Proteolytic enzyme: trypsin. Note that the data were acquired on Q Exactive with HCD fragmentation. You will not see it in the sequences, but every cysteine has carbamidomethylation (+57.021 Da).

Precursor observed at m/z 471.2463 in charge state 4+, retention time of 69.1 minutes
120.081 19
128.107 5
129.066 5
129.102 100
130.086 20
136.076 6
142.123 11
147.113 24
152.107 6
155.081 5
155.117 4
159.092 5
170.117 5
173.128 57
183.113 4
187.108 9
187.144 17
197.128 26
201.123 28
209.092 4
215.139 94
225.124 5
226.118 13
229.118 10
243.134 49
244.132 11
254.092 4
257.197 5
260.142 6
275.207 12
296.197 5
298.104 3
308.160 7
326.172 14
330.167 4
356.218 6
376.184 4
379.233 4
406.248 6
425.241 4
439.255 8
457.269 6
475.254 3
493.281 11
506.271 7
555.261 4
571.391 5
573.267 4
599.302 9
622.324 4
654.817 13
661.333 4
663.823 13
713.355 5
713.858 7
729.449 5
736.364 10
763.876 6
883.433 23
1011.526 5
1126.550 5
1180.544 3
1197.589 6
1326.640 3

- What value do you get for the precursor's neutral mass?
  1880.956 Da, which is the difference m/z − 1.00728 multiplied by 4.

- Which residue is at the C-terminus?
  K, that is, lysine.

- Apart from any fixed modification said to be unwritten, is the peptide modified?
  No, nothing to report.

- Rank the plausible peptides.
  LEITVEADKFNESMKK - high, 99%

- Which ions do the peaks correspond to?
  imm(F) (120.081), y1-H2O+ (129.102), y1-NH3+ (130.086), y1+ (147.113), int TV-CO (173.128), int TV-H2O (183.113), int TV (201.123), a2+ (215.139), b2-H2O+ (225.124), int VE (229.118), b2+ (243.134), int DK (244.132), y2-H2O+ (257.197), int MK (260.142), y2+ (275.207), int TVE (330.167), b3+ (356.218), y9+++ (376.184), y3+ (406.248), b4-H2O+ (439.255), b4+ (457.269), y4+ (493.281), y8++ (506.271), y9-NH3++ (555.261), y10++ (599.302), y5+ (622.324), y11-H2O++ (654.817), y11++ (663.823), y12++ (713.355), y12++ iso1 (713.858), y6+ (736.364), y13++ (763.876), y7+ (883.433), y8+ (1011.526), y9+ (1126.550), y10+ (1197.589), y11+ (1326.640)

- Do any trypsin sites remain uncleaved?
  missed=2; after K9 and K15.